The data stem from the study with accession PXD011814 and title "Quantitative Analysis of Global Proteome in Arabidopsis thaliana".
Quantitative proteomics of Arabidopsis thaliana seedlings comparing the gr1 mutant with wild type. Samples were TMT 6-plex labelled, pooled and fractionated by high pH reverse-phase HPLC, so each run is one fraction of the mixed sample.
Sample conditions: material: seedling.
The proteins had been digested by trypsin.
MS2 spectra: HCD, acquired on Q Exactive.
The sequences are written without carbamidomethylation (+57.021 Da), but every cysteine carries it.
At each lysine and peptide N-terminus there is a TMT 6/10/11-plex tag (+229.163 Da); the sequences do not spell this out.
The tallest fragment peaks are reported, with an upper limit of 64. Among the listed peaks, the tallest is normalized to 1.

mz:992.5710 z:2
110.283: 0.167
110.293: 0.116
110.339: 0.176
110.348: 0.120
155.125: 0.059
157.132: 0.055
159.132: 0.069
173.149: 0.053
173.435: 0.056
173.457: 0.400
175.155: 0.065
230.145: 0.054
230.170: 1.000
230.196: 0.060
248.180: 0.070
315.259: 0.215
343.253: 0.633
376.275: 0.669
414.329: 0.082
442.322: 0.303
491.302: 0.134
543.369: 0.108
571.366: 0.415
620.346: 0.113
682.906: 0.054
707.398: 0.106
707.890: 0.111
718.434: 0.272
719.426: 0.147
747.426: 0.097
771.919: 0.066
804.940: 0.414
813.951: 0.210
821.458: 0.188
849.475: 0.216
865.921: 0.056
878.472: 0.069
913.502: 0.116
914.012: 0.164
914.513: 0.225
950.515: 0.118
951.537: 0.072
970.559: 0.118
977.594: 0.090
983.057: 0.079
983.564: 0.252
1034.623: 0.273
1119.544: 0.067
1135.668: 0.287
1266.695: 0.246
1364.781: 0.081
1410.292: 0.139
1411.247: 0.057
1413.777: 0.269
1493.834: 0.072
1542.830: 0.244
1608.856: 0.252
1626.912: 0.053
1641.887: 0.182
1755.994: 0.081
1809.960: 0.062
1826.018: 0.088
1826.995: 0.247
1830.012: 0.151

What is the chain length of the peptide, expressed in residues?
Residue count: 11.

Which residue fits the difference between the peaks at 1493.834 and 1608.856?
The residue matching the gap of 115.022 is aspartate (D), residue mass 115.027.

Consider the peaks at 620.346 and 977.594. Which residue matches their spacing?
Observed 357.248, residue mass 357.258, matched to lysine (K) with a TMT 6/10/11-plex tag.

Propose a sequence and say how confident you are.
LVEFMTGKEDK
ID confidence: 0.99

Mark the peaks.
{"cleaved tag": 230.17, "a1": 315.26, "b1": 343.25, "y1": 376.28, "a2": 414.33, "b2": 442.32, "y2": 491.30, "a3": 543.37, "b3": 571.37, "y3": 620.35, "b8^2": 682.91, "y8^2": 707.40, "b4": 718.43, "b9^2": 747.43, "y9^2": 771.92, "b10^2": 804.94, "y10^2": 821.46, "b5": 849.48, "b6": 950.52, "y4": 977.59, "parent-H2O^2": 983.56, "y5": 1034.62, "y6": 1135.67, "y7": 1266.70, "b8": 1364.78, "y8": 1413.78, "b9": 1493.83, "y9": 1542.83, "b10": 1608.86, "y10": 1641.89}